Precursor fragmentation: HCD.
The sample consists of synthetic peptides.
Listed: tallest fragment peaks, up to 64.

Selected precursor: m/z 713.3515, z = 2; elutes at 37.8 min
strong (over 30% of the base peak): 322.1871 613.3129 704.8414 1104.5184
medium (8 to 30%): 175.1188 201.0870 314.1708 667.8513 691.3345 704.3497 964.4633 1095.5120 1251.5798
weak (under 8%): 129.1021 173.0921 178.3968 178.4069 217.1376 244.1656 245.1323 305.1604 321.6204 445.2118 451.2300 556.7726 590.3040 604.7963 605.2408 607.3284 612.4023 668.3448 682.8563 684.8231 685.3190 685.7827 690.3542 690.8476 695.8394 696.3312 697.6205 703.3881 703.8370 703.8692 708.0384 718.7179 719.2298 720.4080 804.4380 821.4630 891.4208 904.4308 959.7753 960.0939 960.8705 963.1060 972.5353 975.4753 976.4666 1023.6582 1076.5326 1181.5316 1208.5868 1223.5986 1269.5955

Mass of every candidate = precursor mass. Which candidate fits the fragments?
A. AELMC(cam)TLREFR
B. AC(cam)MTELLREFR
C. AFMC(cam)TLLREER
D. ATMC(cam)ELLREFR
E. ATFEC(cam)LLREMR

Selected: A, AELMC(cam)TLREFR. Matches (b and y ions) = 15 for A, 8 for B, 3 for C, 9 for D and 3 for E.

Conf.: 99%
Assignments: a2 = 173.0921, y1 = 175.1188, b2 = 201.0870, int. LM-CO = 217.1376, int. LM = 245.1323, y2-NH3 = 305.1604, b3 = 314.1708, y2 = 322.1871, b4 = 445.2118, y3 = 451.2300, y8 2+ = 556.7726, y4-NH3 = 590.3040, y9-NH3 2+ = 604.7963, b5 = 605.2408, y4 = 607.3284, y9 2+ = 613.3129, y5-NH3 = 703.3881, precursor-H2O 2+ = 704.3497, precursor-NH3 2+ = 704.8414, y5 = 720.4080, y6-NH3 = 804.4380, y6 = 821.4630, y7-NH3 = 964.4633, b8 = 975.4753, y8-NH3 = 1095.5120, b9 = 1104.5184, y9-NH3 = 1208.5868, a10 = 1223.5986, b10 = 1251.5798